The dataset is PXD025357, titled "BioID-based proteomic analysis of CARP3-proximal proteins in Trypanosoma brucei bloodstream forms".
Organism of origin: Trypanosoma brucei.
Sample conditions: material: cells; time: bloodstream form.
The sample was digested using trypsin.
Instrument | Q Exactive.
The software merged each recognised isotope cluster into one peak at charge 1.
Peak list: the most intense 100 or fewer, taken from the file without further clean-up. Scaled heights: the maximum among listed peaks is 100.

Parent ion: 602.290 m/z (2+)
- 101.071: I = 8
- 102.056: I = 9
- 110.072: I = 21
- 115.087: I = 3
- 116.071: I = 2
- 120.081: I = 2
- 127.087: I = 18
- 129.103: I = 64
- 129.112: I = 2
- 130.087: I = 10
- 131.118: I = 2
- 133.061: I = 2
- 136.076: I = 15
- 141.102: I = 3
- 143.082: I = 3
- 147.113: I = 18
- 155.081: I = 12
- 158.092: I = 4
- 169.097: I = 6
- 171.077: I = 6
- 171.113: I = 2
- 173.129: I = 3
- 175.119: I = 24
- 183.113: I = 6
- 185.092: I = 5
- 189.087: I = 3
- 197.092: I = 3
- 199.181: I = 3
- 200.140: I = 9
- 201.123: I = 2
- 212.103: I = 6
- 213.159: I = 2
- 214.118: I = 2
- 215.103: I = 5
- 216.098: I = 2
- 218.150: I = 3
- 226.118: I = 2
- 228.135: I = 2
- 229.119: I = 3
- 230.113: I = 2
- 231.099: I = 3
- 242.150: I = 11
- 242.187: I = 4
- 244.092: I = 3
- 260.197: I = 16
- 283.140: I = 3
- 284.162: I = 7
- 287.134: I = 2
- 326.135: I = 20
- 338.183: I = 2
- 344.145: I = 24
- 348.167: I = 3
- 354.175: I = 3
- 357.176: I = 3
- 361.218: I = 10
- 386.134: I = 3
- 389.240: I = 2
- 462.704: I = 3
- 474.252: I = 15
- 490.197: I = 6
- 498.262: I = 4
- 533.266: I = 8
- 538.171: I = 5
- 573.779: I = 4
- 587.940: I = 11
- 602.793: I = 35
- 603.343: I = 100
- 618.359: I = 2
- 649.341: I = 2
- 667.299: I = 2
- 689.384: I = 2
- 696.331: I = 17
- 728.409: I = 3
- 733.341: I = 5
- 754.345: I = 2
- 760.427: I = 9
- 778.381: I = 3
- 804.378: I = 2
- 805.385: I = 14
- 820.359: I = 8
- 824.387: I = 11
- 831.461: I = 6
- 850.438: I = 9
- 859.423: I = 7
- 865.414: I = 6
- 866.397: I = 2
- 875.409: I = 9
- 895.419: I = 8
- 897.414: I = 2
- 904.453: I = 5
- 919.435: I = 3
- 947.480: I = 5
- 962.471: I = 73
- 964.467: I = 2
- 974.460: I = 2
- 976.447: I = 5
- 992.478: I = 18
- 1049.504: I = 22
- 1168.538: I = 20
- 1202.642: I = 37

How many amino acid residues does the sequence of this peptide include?
The peptide is 12 residues long.

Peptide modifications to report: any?
Negative.

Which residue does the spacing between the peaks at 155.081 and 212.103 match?
The match is glycine (G): gap 57.022, residue mass 57.021.

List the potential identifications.
1. GPGPAQYGDVSR | 0.99

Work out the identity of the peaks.
101.071: immonium Q
127.087: a2
129.112: immonium R
136.076: immonium Y
155.081: b2
158.092: y1-NH3
175.119: y1
212.103: b3
226.118: int GPA
354.175: int GPAQ
361.218: y3
533.266: y5
573.779: y11^2
696.331: y6
824.387: y7
895.419: y8
974.460: y9-H2O
992.478: y9
1049.504: y10

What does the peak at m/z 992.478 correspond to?
The peak at m/z 992.478 is y9: the last 9 residues (PAQYGDVSR), charge 1+.

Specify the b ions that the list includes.
b2 and b3.